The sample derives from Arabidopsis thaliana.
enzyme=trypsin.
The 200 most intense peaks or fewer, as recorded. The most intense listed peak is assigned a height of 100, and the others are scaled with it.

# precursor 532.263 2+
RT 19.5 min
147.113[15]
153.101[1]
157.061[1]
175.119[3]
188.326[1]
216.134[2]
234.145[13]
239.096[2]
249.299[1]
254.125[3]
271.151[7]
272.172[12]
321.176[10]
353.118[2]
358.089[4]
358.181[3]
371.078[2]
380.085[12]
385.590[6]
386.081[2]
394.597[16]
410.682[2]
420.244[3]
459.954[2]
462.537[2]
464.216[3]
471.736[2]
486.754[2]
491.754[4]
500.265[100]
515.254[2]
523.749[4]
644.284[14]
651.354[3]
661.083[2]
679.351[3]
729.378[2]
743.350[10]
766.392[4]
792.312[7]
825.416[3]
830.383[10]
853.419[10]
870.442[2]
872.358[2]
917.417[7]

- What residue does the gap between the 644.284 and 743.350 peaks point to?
  A gap of 99.066 fits valine (V), residue mass 99.068.

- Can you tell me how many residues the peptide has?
  It contains 9 residues.

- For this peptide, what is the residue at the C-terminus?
  Residue: lysine (K).

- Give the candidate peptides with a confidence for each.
  - NRPM(ox)EVSSK - near certain

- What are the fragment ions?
  precursor-CH4SO++: 500.27
y1: 147.11
b5: 644.28
y2: 234.15
y3: 321.18
b7: 830.38
b6: 743.35
b8-CH4SO: 853.42
b8: 917.42
b2: 271.15
precursor-NH3++: 523.75
y4: 420.24
b2-NH3: 254.13
b6-CH4SO: 679.35
y7-CH4SO: 729.38
y2-H2O: 216.13

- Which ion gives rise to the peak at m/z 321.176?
  The peak at m/z 321.176 is the ion y3, which here means the last 3 residues (SSK), charge 1+.

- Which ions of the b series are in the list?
  b2, b5, b6, b7 and b8.

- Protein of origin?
  rRNA biogenesis protein RRP36 (At1g12650, Q8W1E4), residues 77 to 85; it is shared, with other genes numbering 1.